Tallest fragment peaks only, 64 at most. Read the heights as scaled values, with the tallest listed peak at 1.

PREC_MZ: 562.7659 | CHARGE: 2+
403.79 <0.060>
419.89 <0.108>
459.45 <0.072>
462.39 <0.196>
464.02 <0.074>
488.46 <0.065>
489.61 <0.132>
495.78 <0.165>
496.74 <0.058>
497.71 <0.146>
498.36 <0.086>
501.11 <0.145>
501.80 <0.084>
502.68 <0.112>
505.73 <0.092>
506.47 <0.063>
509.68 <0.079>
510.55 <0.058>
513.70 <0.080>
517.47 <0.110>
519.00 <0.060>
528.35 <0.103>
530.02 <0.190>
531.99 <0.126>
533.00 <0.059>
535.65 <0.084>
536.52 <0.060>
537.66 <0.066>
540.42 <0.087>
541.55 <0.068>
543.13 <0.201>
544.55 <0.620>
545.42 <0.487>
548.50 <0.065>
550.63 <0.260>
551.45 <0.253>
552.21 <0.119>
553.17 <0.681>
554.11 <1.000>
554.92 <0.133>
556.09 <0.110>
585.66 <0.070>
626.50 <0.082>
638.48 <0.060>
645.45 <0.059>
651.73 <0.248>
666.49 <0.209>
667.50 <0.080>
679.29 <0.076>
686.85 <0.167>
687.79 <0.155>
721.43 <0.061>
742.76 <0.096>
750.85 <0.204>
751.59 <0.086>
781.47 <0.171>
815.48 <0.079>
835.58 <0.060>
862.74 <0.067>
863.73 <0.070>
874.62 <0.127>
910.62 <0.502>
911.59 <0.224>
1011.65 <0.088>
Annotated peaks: y4 = 462.39, y6 = 666.49, y7 = 781.47, y8 = 910.62, y9 = 1011.65, y9++ = 506.47, b4 = 459.45, b5-H2O = 498.36, b6-H2O = 645.45, a5 = 488.46, parent-H2O++ = 554.11, y6 M+1 = 667.50, y8 M+1 = 911.59
Proposed sequence: LTEDGFSEAR (near certain, 98%)
PTMs: none; Chemical formula: C47H73N13O19; Calculated monoisotopic mass: 1123.5146 Da; Cleavages seen: 5 of 9; Protein: FG-GAP repeat-containing protein (SELMODRAFT_88168, D8R9U6); Position in protein: 83-92; Organism: Selaginella moellendorffii; Measured neutral mass: 1123.517 Da

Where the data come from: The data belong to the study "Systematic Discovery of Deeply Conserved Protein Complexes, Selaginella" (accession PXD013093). Organism(s): Selaginella moellendorffii. Protein cleavage by trypsin. Spectrometer: Orbitrap Fusion Lumos. Fragment masses are of low resolution, good to about 0.5 m/z.